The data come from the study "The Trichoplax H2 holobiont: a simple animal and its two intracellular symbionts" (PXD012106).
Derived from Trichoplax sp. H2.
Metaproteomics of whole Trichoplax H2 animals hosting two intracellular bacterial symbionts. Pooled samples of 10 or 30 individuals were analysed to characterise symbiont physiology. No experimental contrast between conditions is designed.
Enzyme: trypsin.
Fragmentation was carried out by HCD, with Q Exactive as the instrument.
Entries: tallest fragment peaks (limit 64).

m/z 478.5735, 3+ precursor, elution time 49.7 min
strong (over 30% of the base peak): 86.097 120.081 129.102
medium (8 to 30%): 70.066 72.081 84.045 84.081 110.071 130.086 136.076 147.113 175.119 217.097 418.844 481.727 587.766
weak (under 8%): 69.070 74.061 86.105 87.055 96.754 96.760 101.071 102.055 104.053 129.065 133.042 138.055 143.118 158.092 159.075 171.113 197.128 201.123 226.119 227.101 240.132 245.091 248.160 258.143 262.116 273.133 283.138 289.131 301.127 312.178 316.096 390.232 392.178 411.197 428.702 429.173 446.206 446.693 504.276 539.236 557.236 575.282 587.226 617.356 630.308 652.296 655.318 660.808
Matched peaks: 147.113 [y1 +K], 74.061 [y1++], 390.232 [y4 +SGV], 504.276 [y5 +N], 617.356 [y6 +I], 575.282 [y10++], 660.808 [y12++ +GN], 171.113 [b2 +LG], 129.102 [y1-H2O], 130.086 [y1-NH3], 652.296 [y12-NH3++], 143.118 [a2], 72.081 [immonium V], 84.045 [immonium E-H2O], 84.081 [immonium K-NH3], 86.097 [immonium L/I], 87.055 [immonium N], 102.055 [immonium E], 133.042 [immonium C(cam)]
Candidate: LGNKEC[+57.0215]DINSGVK
Estimated confidence: secure
PTMs: carbamidomethylation on C6; Theoretical neutral mass: 1432.6980 Da; Matched intensity: 52%; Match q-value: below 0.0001; Observed mass: 1432.699 Da; Stretches of unproven order: K4-D7, S10-V12